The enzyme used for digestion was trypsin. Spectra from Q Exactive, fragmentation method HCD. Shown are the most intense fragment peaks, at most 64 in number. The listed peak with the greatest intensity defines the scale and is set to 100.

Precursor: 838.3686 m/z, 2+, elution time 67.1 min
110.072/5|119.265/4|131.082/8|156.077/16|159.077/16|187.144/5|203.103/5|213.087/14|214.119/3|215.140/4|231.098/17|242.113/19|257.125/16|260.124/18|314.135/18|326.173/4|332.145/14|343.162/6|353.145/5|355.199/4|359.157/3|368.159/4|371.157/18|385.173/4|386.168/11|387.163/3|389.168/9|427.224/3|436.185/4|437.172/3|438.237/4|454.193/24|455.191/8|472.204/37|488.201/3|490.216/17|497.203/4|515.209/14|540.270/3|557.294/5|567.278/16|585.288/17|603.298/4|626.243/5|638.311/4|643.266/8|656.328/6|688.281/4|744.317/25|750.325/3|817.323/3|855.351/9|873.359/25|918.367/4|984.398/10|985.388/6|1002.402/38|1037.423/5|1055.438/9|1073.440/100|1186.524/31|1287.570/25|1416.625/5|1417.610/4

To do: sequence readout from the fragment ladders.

At charge 2+, a precursor m/z of 838.3686 gives a neutral mass of 1674.723 Da.

y series, reading in from the C-terminus, initial value water plus a proton (19.018):
y1 156.077: +137.059 = H
y2 257.125: +101.048 = T
y3 386.168: +129.043 = E
y4 515.209: +129.041 = E
y5 643.266: +128.057 = Q
y6 744.317: +101.051 = T
y7 873.359: +129.042 = E
y8 1002.402: +129.043 = E
y9 1073.440: +71.038 = A
y10 1186.524: +113.084 = L/I
y11 1287.570: +101.046 = T
y12 1416.625: +129.055 = E
From the last y ion to the intact peptide (MH+): 259.10 = a gap consistent with C(+57.02) + V, or M + Q

From the N-terminus, the b series, with one proton (1.007) as its origin:
b2 159.077: +158.070 = a gap consistent with A + S, or G + T
b3 260.124: +101.047 = T
b4 389.168: +129.044 = E
b5 490.216: +101.048 = T
b6 603.298: +113.082 = L/I

Result: <gap 158.070>TETLAEETQEETH, incomplete where a mass is shown. L = Leu or Ile.

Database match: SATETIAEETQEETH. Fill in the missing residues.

158.070 = SA (calculated 158.069)
Whole peptide: calculated 1674.722 Da, measured 1674.723.

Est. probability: 99%
Marked peaks:
y9 1073.440
y8 1002.402
b5-H2O 472.204
y10 1186.524
y11 1287.570
y7 873.359
y6 744.317
b3-H2O 242.113
int TET-H2O 314.135
b4-H2O 371.157
b3 260.124
b5 490.216
int TE 231.098
b6-H2O 585.288
y2 257.125
y1 156.077
b2 159.077
int TE-H2O 213.087
int TET 332.145
y4 515.209
y3 386.168
y8-H2O 984.398
y9-H2O 1055.438
y7-H2O 855.351
b4 389.168
y5 643.266
a2 131.082
b7-H2O 656.328
y5-NH3 626.243
y12 1416.625
int TI-CO 187.144
imm(H) 110.072
int TE-CO 203.103
b6 603.298
y3-H2O 368.159
int TI 215.140
y4-H2O 497.203
int EETQ 488.201
y13-H2O^2 750.325
int ETQ 359.157